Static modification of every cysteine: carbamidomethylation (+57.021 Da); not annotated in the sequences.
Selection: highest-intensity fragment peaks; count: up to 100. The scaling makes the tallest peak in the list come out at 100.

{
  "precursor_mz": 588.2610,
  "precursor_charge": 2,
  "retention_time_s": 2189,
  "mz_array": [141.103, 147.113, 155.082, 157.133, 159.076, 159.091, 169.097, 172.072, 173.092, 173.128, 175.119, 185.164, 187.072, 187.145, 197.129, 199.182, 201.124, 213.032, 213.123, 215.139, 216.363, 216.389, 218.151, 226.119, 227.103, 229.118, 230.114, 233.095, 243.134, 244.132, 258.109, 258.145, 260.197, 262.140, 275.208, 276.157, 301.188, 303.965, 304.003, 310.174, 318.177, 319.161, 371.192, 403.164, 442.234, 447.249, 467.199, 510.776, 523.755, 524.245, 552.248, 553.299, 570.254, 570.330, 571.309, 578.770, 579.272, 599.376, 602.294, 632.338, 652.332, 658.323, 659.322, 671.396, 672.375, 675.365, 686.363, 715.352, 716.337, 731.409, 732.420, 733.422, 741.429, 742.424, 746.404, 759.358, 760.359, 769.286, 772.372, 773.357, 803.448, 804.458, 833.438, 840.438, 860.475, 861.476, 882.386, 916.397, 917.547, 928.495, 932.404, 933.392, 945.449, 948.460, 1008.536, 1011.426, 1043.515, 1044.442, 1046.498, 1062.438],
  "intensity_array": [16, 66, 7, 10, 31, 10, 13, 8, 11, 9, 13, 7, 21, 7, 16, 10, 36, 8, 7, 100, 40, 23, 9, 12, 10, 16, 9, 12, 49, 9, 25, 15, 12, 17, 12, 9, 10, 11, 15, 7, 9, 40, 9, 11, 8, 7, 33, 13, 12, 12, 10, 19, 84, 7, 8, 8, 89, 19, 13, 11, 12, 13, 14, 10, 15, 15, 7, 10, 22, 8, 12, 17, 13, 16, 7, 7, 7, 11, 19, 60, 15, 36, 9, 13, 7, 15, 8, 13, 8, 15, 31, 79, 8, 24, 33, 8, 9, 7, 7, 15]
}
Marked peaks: y1 +K at 147.113; y2 +N(deam) at 262.140; y3 +G at 319.161; y5 +PW at 602.294; y6 +G at 659.322; y7 +G at 716.337; y8 +G at 773.357; y9 +C at 933.392; y9²⁺ at 467.199; y10 +E at 1062.438; b2 +LE at 243.134; b3 +C at 403.164; y2-H2O at 244.132; a2 at 215.139; int. GGG at 172.072; imm. W at 159.091
Sequence: LECGGGPWGN(deam)K
P(correct): 0.99
Modifications: deamidation on N10 | Molecular formula: C50H74N14O17S | Error: -0.2 ppm | Intensity explained: 30% | Backbone bonds with an ion: 9 of 10 | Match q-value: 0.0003 | Stretches of unproven order: P7-W8

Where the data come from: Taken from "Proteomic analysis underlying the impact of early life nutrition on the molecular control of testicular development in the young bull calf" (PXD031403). The sample was prepared from Bos taurus. Recorded for this sample: material: testes parenchyma. Protein digestion was performed with trypsin. Spectra were acquired by HCD fragmentation; the instrument was Q Exactive.